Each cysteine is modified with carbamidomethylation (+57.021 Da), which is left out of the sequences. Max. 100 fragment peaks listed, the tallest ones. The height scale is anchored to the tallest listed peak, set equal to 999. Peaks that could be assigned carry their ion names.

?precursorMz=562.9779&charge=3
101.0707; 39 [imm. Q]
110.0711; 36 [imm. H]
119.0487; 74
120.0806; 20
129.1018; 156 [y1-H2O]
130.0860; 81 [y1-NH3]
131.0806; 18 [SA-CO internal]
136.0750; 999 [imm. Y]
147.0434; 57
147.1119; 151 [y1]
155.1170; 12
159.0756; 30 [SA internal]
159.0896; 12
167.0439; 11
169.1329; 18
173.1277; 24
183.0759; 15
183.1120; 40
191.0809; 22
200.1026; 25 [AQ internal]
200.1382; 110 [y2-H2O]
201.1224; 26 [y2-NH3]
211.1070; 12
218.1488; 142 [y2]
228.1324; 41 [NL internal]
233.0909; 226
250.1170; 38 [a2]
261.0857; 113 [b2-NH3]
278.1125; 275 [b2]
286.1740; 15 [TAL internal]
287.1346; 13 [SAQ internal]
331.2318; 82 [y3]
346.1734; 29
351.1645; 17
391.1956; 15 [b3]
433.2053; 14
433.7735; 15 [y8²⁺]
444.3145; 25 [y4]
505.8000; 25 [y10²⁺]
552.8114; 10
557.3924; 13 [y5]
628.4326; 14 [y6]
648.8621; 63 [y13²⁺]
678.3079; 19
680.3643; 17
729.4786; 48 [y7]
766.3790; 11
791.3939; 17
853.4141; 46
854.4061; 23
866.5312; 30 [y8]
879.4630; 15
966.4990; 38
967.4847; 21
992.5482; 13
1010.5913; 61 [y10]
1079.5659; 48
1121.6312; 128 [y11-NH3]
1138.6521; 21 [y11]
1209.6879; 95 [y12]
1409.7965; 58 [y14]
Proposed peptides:
1) YNLSAQGSHTALILAK [high]
Chemical formula: C75H123N21O23 | Mass error: +1.1 ppm | Explained intensity: 77% | Backbone bonds with an ion: 13 of 15 | Observed mass: 1685.912 Da | Stretches of unproven order: Y1-N2, G7-S8

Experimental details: Protein digestion was performed with trypsin. Note that the instrument was Q Exactive. These are deconvoluted peaks, so an ion of higher charge, the precursor included, can appear at its 1+ m/z.